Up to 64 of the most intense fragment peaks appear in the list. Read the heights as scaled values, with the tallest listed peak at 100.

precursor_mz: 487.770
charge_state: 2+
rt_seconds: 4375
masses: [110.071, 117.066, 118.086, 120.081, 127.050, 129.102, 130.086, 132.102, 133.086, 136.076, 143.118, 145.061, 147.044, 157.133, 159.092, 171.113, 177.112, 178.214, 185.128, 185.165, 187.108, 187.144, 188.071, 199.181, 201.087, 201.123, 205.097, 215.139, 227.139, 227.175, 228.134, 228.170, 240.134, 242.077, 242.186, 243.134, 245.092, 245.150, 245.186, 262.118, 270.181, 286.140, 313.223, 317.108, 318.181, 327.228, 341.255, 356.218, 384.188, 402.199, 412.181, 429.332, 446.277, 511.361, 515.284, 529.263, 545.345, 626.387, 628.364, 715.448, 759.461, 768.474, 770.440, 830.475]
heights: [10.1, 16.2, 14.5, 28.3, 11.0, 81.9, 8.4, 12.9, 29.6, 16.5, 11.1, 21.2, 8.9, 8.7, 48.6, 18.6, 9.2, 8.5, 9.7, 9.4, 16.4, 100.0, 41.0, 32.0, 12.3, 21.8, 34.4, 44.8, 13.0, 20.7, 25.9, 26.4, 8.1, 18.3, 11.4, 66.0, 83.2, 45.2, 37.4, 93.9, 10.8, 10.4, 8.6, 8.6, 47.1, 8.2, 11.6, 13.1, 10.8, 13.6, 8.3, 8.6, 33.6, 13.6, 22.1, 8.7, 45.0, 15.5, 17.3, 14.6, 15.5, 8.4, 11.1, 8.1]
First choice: GSDGLVKLW
Confidence in the match: very high
Competing matches: none close
Modifications: none
Matched intensity: 24%
Cleavages seen: 7 of 8
Protein: Transducin beta-like protein 3 (TBL3, Q12788)
Residues: 582-590
Residues whose order the peaks leave open: G1-S2
Peak annotations:
| m/z | ion |
|---|---|
| 117.066 | a2 |
| 127.050 | b2-H2O |
| 145.061 | b2 |
| 159.092 | Imm-W |
| 205.097 | y1 |
| 242.077 | b3-H2O |
| 270.181 | GLV internal |
| 286.140 | DGL internal |
| 317.108 | b4 |
| 318.181 | y2 |
| 341.255 | LVK internal |
| 412.181 | b5-H2O |
| 446.277 | y3 |
| 529.263 | b6 |
| 545.345 | y4 |
| 715.448 | y6 |
| 770.440 | b8 |
| 830.475 | y7 |

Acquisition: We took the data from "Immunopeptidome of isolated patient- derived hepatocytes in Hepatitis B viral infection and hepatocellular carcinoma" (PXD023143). Organism(s): Homo sapiens. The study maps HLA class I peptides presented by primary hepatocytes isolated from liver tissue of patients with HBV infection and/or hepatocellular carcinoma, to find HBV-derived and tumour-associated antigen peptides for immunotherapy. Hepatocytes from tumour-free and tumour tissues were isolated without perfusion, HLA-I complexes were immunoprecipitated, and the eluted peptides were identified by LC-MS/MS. Sample details: extract: HLA-I bound peptides (immunoprecipitation). These are peptides measured without any protease digest. Which instrument and fragmentation? Orbitrap Fusion Lumos and HCD.